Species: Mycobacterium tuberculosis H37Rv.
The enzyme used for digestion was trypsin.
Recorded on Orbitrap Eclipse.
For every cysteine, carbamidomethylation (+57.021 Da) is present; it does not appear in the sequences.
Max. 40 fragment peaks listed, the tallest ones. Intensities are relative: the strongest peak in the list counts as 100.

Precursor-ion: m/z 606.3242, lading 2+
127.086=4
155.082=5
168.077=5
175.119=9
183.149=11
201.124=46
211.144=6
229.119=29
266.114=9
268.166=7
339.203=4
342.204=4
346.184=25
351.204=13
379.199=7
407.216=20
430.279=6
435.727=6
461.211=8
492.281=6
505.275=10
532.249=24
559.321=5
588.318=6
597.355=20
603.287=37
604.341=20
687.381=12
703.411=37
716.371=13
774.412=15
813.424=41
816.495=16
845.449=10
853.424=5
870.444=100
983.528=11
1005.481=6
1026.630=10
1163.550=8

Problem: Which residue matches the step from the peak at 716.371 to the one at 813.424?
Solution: It works out to 97.053, which fits proline (P) (residue mass 97.053).

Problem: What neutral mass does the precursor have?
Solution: Neutral mass: 1210.634 Da; formula: (m/z − 1.00728) × 2.

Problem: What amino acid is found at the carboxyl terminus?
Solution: Arginine, symbol R.

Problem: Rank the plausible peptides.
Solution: DLIGPLAADGNR (99%)

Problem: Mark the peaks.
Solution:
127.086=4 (int(GP-CO))
155.082=5 (int(GP))
168.077=5 (n/a)
175.119=9 (y1)
183.149=11 (int(PL-CO))
201.124=46 (a2)
211.144=6 (int(PL))
229.119=29 (b2)
266.114=9 (n/a)
268.166=7 (int(IGP))
339.203=4 (int(GPLA))
342.204=4 (b3)
346.184=25 (y3)
351.204=13 (n/a)
379.199=7 (n/a)
407.216=20 (y8²⁺)
430.279=6 (n/a)
435.727=6 (y9²⁺)
461.211=8 (y4)
492.281=6 (n/a)
505.275=10 (n/a)
532.249=24 (y5)
559.321=5 (n/a)
588.318=6 (n/a)
597.355=20 (n/a)
603.287=37 (y6)
604.341=20 (n/a)
687.381=12 (n/a)
703.411=37 (n/a)
716.371=13 (y7)
774.412=15 (n/a)
813.424=41 (y8)
816.495=16 (n/a)
845.449=10 (n/a)
853.424=5 (y9-NH3)
870.444=100 (y9)
983.528=11 (y10)
1005.481=6 (n/a)
1026.630=10 (n/a)
1163.550=8 (n/a)
Further peaks fit a co-eluting peptide: AGVMTPVSACASGAEAIAR/3 at m/z 606.97, with y4 430.279, y5 559.321, y7 687.381, y8 774.412, y9 845.449, y10 1005.481, y12 1163.550